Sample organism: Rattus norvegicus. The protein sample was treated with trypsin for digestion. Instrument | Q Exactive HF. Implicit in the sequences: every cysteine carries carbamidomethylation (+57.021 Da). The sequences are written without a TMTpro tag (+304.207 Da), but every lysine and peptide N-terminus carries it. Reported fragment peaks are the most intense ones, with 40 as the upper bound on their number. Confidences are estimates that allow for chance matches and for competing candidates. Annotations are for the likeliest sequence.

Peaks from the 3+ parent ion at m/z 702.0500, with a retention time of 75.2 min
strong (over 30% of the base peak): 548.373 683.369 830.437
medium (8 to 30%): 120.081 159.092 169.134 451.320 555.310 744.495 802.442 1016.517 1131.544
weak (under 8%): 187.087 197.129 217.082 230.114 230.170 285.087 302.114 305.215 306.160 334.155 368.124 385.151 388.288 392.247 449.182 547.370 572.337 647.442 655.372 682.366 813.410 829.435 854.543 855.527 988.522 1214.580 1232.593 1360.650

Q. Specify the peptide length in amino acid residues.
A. It has 12 residues.

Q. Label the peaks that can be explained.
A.
ion	m/z
y2+	548.373
b4+	830.437
b3+	683.369
immonium W	159.092
y4+	744.495
immonium F	120.081
internal-PV-CO	169.134
b6+	1131.544
b2+	555.310
a4+	802.442
y1+	451.320
b5+	1016.517
b1+	392.247
a3+	655.372
internal-WD	302.114
internal-PV	197.129
b7+	1232.593
a5+	988.522
y3+	647.442
tag ion	305.215
internal-DT	217.082
b4-NH3+	813.410
internal-TQ	230.114
internal-FWD	449.182
internal-FW	334.155
b8+	1360.650
b7-H2O+	1214.580
internal-FW-CO	306.160
y5-NH3+	855.527

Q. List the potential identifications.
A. SYQFWDTQPVPK - 99%

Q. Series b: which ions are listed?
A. b1, b2, b3, b4, b5, b6, b7 and b8.

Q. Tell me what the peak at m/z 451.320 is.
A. The peak at m/z 451.320 is the ion y1+, which here means the last residue (K), charge 1+.

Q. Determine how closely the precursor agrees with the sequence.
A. m/z calculated: 702.0502. Resulting error: -0.2 ppm.